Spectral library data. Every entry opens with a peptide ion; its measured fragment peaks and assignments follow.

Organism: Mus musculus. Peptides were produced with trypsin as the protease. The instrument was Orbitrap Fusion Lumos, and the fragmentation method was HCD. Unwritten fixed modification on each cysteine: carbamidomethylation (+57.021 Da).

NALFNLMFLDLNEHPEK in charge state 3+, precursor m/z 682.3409
101.071 10
102.055 5 Imm-E
103.054 4
104.053 11 Imm-M
110.071 13 Imm-H
113.072 4
120.081 100 Imm-F
129.102 27 y1-H2O
130.086 11 y1-NH3
136.076 16
141.066 17
147.113 11 y1
157.134 5
158.092 48 a2
173.128 4
175.119 17
183.149 5
186.087 36 b2
189.086 11
199.181 4
200.139 11 int. NL-CO
217.082 17
227.103 4 int. PE
228.135 5 int. NL
233.165 14 int. LF-CO
234.123 3 int. FN-CO
240.134 9
261.158 8 int. LF
262.119 23 int. FN
282.143 4 b3-NH3
288.204 16
299.171 20 b3
373.207 21 y3
375.204 28 int. LFN
376.202 4
413.218 4
417.247 4
420.218 10
492.253 4 y4-H2O
510.263 5 y4
516.313 21
577.280 4
615.381 5
651.365 3
698.421 10
720.353 5
722.356 5
729.420 4
753.351 11 y6
764.656 5
786.448 38
866.433 12 y7
893.471 4
907.468 4
907.986 4
934.517 4
981.467 17 y8
982.459 11
1047.538 5 b9-NH3
1048.564 5
1094.542 12 y9
1241.607 17 y10
1372.656 6 y11
1805.989 4
Probability correct: 99%

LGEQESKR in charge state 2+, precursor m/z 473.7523
101.071 30 Imm-Q
110.072 21
112.087 13 Imm-R-NH3
129.102 75
147.113 14
159.077 25 int. GE-CO
171.114 20 b2
175.119 100 y1
187.072 18 int. GE
211.079 13
244.164 18
261.156 26
277.167 13
293.019 92
326.268 15
379.695 26 y6-H2O++
390.249 18 y3
417.207 63 y7++
519.287 21 y4
611.364 23
647.343 28 y5
670.123 15
693.297 20
763.362 29
776.388 19 y6
833.402 54 y7
902.515 20
Probability correct: 99%

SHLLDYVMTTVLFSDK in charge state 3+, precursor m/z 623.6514
101.071 36
104.053 93 Imm-M
110.072 48 Imm-H
120.081 67 Imm-F
129.102 34 y1-H2O
130.086 21 y1-NH3
136.075 57 Imm-Y
147.113 48 y1
160.079 10
173.128 20 int. TV-CO
175.118 23
185.091 8 int. TT-H2O
199.180 12 int. LL-CO
201.123 18 int. TV
203.102 8 int. TT
215.084 8
225.098 60 b2
227.175 8 int. LL
233.164 12
262.139 21 y2
272.172 10
284.159 9
323.208 8
338.183 46 b3
349.171 47 y3
415.200 8
451.264 9 b4
469.246 8
478.216 8
496.240 56 y4
496.593 8
504.254 11
505.916 25
548.279 12 b5-H2O
557.290 8
563.776 8
566.293 49 b5
569.277 26
609.322 75 y5
645.407 39
657.292 10
680.349 10
694.348 22
694.844 22
701.349 9
702.354 9
708.387 29 y6
711.338 9 b6-H2O
729.355 100 b6
746.448 22
758.380 11
760.137 7
777.450 8
800.422 12
809.446 35 y7
810.426 25
828.426 65 b7
848.468 8
849.459 8
859.527 22
874.463 11
910.477 50 y8
1023.518 9 y9-H2O
1041.512 26
Probability correct: 99%